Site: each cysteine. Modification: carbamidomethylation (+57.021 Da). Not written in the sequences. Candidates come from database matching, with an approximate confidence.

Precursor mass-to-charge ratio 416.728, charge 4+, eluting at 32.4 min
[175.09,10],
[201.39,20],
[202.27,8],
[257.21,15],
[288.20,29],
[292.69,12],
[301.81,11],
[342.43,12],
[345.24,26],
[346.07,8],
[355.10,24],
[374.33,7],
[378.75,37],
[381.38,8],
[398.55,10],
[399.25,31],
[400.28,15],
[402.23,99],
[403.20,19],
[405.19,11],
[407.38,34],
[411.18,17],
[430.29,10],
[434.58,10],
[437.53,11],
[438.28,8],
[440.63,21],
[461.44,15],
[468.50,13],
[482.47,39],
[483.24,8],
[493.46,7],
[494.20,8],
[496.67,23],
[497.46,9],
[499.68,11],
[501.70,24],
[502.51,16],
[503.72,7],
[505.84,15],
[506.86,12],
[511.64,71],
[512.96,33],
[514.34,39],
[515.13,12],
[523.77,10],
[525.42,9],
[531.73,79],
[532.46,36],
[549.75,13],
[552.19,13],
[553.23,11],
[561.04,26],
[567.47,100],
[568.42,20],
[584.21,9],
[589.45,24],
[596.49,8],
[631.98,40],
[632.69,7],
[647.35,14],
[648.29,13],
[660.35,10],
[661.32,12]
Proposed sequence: AGGAYLHHGVVAEGGLR
Conf.: very strong
Monoisotopic mass: 1662.8590 Da
Matched intensity: 40%
Bonds covered: 8 of 16
Order not shown by the fragments: A1-G2, G3-A4, Y5-V10, V11-A12
Peak assignments: y1 175.09; y2 288.20; y3 345.24; y4 402.23; y15^3 512.96; b4 257.21; b10^2 482.47; b12^2 567.47; b12^3 378.75; b13^2 631.98; b14^2 660.35; b11^2 or y16^3 531.73; y4+i 403.20

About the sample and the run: Recorded for this sample: organism: Azotobacter chroococcum; strain: NCIMB 8003; material: cells. The digesting enzyme was trypsin. Acquisition details: instrument Orbitrap Fusion, fragmentation CID. Fragment tolerance: 0.5 m/z.